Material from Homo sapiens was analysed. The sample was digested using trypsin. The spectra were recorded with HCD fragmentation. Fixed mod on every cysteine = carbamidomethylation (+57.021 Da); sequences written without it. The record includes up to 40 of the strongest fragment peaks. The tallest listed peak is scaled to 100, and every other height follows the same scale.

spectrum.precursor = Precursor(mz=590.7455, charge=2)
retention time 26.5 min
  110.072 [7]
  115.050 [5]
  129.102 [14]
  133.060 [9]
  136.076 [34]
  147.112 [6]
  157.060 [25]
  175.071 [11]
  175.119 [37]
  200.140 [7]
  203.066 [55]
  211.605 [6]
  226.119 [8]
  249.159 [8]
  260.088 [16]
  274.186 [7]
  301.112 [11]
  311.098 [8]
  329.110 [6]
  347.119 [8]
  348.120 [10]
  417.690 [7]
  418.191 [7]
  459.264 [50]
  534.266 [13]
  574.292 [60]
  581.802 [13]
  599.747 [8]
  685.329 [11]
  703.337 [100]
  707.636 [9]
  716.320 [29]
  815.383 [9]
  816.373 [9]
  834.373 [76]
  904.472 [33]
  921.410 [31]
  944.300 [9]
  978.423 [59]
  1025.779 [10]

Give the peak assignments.
- 175.119: y1 +R
- 274.186: y2 +V
- 459.264: y4 +AN
- 574.292: y5 +D
- 703.337: y6 +E
- 834.373: y7 +M
- 417.690: y7++
- 921.410: y8 +S
- 978.423: y9 +G
- 203.066: b2 +SD
- 260.088: b3 +G
- 347.119: b4 +S
- 685.329: y6-H2O
- 816.373: y7-H2O
- 329.110: b4-H2O
- 175.071: a2
- 301.112: DAN internal
- 348.120: SME internal
- 418.191: y7++ isotope

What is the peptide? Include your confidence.
* SDGSMEDANVR 99%